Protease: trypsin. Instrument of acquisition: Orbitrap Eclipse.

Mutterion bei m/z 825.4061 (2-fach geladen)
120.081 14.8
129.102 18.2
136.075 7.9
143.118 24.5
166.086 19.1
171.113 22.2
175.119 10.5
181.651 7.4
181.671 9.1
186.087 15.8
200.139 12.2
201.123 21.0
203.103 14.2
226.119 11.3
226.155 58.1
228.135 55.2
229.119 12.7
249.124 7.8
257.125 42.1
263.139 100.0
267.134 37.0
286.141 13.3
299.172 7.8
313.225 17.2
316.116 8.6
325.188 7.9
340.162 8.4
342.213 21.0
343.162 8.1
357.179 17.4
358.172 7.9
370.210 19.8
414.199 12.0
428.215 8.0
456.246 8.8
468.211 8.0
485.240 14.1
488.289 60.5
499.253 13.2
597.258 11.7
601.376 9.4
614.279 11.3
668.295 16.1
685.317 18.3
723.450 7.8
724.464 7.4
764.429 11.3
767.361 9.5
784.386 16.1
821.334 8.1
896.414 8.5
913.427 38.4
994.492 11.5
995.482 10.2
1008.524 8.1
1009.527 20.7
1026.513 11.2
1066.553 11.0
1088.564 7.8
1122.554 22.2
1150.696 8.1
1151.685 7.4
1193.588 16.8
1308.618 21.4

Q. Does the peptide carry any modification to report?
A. No.

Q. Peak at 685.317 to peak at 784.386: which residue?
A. Observed 99.069, residue mass 99.068, matched to valine (V).

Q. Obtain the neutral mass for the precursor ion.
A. 1648.798 Da, where the mass equals 2 times (m/z − 1.00728).

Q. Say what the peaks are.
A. {"166.09": "y1 +F", "267.13": "y2 +T", "257.13": "b3 +AAN", "370.21": "b4 +I", "485.24": "b5 +D", "614.28": "b6 +E", "685.32": "b7 +A", "784.39": "b8 +V", "913.43": "b9 +E", "1026.51": "b10 +I", "249.12": "y2-H2O", "468.21": "b5-NH3", "597.26": "b6-NH3", "668.30": "b7-NH3", "767.36": "b8-NH3", "1193.59": "b12-H2O", "342.21": "a4", "299.17": "ANI internal", "316.12": "DEA internal", "343.16": "NID internal", "358.17": "ANAT internal", "414.20": "ANID internal", "428.22": "EIAN internal", "120.08": "immonium F"}

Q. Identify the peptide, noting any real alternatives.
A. AANIDEAVEIANATTF (confidence 99%)

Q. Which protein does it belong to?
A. Succinate-semialdehyde dehydrogenase [NADP(+)] 1 (gabD1, P9WNX9), residues 373 to 388.